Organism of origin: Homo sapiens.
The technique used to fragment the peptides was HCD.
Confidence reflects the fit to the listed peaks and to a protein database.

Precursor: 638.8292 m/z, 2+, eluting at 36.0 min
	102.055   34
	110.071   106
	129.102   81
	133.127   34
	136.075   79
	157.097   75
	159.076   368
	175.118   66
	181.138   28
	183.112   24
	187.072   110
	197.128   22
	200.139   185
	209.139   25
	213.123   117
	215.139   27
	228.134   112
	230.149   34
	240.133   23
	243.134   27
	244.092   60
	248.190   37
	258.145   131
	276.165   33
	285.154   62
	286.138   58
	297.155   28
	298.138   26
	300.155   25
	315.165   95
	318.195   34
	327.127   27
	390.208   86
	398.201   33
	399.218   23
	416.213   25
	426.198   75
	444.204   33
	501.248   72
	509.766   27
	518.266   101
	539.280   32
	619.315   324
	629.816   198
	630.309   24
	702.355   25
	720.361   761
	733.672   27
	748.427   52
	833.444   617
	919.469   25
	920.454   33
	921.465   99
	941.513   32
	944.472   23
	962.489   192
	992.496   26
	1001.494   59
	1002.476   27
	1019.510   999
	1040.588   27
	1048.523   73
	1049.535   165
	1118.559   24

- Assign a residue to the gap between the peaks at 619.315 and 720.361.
  The two peaks differ by 101.046; this matches threonine (T), residue mass 101.048.

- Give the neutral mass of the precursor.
  (m/z − 1.00728) × 2 = 1275.644 Da.

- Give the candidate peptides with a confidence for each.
  TGVGELTTQNTR
Probability: 0.99

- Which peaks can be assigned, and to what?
  175.118 is y1 +R; 276.165 is y2 +T; 390.208 is y3 +N; 518.266 is y4 +Q; 619.315 is y5 +T; 720.361 is y6 +T; 833.444 is y7 +L; 962.489 is y8 +E; 1019.510 is y9 +G; 159.076 is b2 +TG; 258.145 is b3 +V; 315.165 is b4 +G; 444.204 is b5 +E; 1001.494 is b10; 501.248 is y4-NH3; 702.355 is y6-H2O; 944.472 is y8-H2O; 1002.476 is y9-NH3; 240.133 is b3-H2O; 297.155 is b4-H2O; 426.198 is b5-H2O; 539.280 is b6-H2O; 230.149 is a3; 416.213 is a5; 629.816 is prec-H2O++; 630.309 is prec-NH3++; 129.102 is int. GV-CO; 157.097 is int. GV; 187.072 is int. GE; 197.128 is int. LT-H2O; 215.139 is int. LT; 243.134 is int. EL; 286.138 is int. VGE; 300.155 is int. GEL; 102.055 is imm. E

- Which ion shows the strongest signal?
  At m/z 1019.510: y9, corresponding to the last 9 residues (GELTTQNTR), charge 1+.

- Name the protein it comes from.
  Exocyst complex component 4 (EXOC4, Q96A65), residues 937 to 948.

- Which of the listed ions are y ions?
  y1, y2, y3, y4, y5, y6, y7, y8 and y9.